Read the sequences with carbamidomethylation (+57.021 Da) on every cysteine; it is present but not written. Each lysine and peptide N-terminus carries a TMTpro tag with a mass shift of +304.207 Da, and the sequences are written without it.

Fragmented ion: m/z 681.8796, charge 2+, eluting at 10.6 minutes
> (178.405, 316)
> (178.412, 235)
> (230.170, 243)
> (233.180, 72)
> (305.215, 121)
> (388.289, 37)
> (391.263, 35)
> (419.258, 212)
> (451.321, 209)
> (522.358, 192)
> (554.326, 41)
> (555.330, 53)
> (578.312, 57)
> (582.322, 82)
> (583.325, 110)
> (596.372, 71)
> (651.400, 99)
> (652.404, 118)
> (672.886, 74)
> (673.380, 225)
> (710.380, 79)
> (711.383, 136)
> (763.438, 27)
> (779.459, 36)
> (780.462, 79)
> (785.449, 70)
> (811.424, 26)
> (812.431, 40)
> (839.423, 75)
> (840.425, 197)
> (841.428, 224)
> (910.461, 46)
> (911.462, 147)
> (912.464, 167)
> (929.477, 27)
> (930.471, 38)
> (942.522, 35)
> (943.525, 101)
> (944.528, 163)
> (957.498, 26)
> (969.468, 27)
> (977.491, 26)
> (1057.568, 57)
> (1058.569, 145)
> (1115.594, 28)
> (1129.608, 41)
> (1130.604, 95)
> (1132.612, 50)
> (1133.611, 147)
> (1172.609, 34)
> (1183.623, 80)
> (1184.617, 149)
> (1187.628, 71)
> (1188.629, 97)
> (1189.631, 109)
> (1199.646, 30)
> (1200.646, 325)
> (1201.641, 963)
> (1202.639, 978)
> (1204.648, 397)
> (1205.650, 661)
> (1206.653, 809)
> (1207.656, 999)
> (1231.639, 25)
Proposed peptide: TGDGNYK - 85%
Molecular formula: C47[13C]14H97N11[15N]4O19
Protein: Stearoyl-CoA desaturase (SCD, O00767)
Protein's organism: Homo sapiens
Precursor neutral mass: 1361.745 Da
Order not fixed by the main ion series: G2-D3, G4-Y6
Fragment annotation:
451.321: y1
305.215: whole tag
672.886: p-H2O^2+
596.372: y2-H2O
785.449: y4
578.312: b3
957.498: y6

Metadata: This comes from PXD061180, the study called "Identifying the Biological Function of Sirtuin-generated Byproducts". The sample is from Homo sapiens. The study asks whether O-acetyl-ADP-ribose, a byproduct of sirtuin deacetylation, and related metabolites bind proteins. HCT116 cell lysates were treated with water or each metabolite, heated over a temperature gradient, and the soluble proteome was quantified in one TMTpro multiplex using a proteome integral solubility (PISA) assay. The runs are basic reversed-phase fractions of that single multiplex. The sample: strain: HCT116; material: cell lysate; extract: soluble fraction after 48-58 °C heat gradient; multiplexed treatments: water control, O-acetyl-ADP-ribose, ADP-ribose, nicotinamide, NAD, AMP (1 mM each). The protein sample was treated with trypsin for digestion. Which instrument and fragmentation? Orbitrap Fusion Lumos and HCD.